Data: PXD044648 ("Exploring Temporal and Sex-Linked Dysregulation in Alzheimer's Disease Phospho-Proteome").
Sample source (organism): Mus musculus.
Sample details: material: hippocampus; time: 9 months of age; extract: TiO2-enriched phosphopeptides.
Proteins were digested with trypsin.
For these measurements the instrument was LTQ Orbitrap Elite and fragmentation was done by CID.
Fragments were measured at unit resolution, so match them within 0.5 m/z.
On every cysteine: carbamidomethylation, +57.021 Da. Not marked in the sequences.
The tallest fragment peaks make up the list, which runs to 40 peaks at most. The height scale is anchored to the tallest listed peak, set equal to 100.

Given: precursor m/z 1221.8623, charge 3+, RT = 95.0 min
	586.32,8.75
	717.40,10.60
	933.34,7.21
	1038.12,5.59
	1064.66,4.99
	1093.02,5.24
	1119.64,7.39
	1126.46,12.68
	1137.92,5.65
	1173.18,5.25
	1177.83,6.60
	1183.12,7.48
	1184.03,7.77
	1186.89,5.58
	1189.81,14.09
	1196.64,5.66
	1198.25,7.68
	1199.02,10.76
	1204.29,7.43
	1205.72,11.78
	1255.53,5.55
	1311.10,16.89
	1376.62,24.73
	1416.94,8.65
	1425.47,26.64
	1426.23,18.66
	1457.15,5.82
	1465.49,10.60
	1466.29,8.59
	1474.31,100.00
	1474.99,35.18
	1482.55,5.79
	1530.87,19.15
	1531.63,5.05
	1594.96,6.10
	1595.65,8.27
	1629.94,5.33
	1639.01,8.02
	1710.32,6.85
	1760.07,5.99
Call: [Acetyl]-MITSELPVLQDSTNETTAHS[Phospho]DAGS[Phospho]ELEETEVK
Probability: 15%
Next best: [Acetyl]-MITSELPVLQDSTNET[Phospho]TAHSDAGS[Phospho]ELEETEVK (10%); [Acetyl]-MITSELPVLQDSTNETT[Phospho]AHSDAGS[Phospho]ELEETEVK (10%); [Acetyl]-MITSELPVLQDS[Phospho]TNETTAHSDAGS[Phospho]ELEETEVK (10%); anything else (55%)
The fragments leave the site open.
Measured neutral mass: 3662.565 Da
Ions assigned for the first candidate:
m/z 1474.31: y26²⁺
m/z 1425.47: y25²⁺ or y26-H3PO4²⁺
m/z 1530.87: y27²⁺
m/z 1126.46: y9-NH3 or y30³⁺
m/z 1465.49: b26²⁺ or y26-H2O²⁺
m/z 717.40: b6
m/z 586.32: b5-H2O
m/z 1416.94: b26-H3PO4²⁺ or y25-H2O²⁺
m/z 1595.65: y28²⁺
m/z 1639.01: y29²⁺
m/z 1184.03: b22-H3PO4²⁺
m/z 1198.25: y21²⁺
m/z 933.34: y17-H3PO4²⁺
m/z 1710.32: b31-H3PO4²⁺
m/z 1038.12: y18-H2O²⁺
m/z 1255.53: y22²⁺
m/z 1093.02: y29³⁺